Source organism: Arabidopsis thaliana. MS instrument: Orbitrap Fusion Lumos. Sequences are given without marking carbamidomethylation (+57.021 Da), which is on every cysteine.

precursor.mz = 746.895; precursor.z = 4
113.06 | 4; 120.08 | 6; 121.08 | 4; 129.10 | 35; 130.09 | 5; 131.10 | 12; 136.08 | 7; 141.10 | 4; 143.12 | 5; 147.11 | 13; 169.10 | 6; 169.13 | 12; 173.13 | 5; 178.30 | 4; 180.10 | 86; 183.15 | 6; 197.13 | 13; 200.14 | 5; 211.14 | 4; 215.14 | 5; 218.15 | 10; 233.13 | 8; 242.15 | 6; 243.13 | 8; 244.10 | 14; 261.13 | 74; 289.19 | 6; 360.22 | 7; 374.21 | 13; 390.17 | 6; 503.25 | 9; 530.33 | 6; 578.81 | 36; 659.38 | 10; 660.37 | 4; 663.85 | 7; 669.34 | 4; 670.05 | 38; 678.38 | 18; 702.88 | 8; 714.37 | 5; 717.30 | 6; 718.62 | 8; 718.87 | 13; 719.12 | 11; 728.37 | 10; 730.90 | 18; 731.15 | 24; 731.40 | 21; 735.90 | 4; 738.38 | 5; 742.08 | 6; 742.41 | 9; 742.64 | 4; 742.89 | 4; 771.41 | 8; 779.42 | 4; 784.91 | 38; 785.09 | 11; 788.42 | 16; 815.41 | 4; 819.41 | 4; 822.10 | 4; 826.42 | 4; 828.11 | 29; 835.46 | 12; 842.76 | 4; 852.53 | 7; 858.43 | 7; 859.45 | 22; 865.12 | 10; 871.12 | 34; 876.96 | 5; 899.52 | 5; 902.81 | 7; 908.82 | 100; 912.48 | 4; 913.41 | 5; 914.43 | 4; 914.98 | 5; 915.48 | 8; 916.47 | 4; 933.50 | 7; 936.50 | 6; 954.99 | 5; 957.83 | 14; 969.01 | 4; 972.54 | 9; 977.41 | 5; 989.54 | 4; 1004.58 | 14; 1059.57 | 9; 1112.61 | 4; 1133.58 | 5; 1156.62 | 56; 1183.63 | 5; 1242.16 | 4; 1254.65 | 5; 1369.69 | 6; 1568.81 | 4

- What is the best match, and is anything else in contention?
  IM[+15.9949]LEEETDPLKKADAKPSLAEEAVAAAK, 0.99

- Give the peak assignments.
    147.11 y1 +K
  218.15 y2 +A
  289.19 y3 +A
  360.22 y4 +A
  530.33 y6 +AV
  659.38 y7 +E
  788.42 y8 +E
  859.45 y9 +A
  972.54 y10 +L
  1059.57 y11 +S
  1156.62 y12 +P
  578.81 y12 2+
  678.38 y14 2+ +AK
  735.90 y15 2+ +D
  771.41 y16 2+ +A
  835.46 y17 2+ +K
  899.52 y18 2+ +K
  1004.58 y20 2+ +PL
  670.05 y20 3+
  1112.61 y22 2+ +TD
  742.08 y22 3+
  785.09 y23 3+ +E
  828.11 y24 3+ +E
  871.12 y25 3+ +E
  908.82 y26 3+ +L
  957.83 y27 3+ +M[+15.9949]
  718.62 y27 4+
  261.13 b2 +IM[+15.9949]
  374.21 b3 +L
  503.25 b4 +E
  815.41 b14 2+
  914.98 b16 2+ +AK
  842.76 b23 3+
  129.10 y1-H2O
  130.09 y1-NH3
  200.14 y2-H2O
  197.13 b2-CH4SO
  913.41 b8-CH4SO
  954.99 b17-NH3 2+
  233.13 a2
  730.90 parent-CH4SO 4+
  742.64 parent-NH3 4+
  183.15 internal PL-CO
  211.14 internal PL
  215.14 internal LE-CO
  242.15 internal AVA
  243.13 internal LE
  390.17 internal M[+15.9949]LE
  718.87 y27 4+ isotope
  719.12 y27 4+ 2nd isotope
  731.15 parent-CH4SO 4+ isotope
  731.40 parent-CH4SO 4+ 2nd isotope
  742.41 y22 3+ isotope
  742.89 parent-NH3 4+ isotope
  915.48 b16 2+ isotope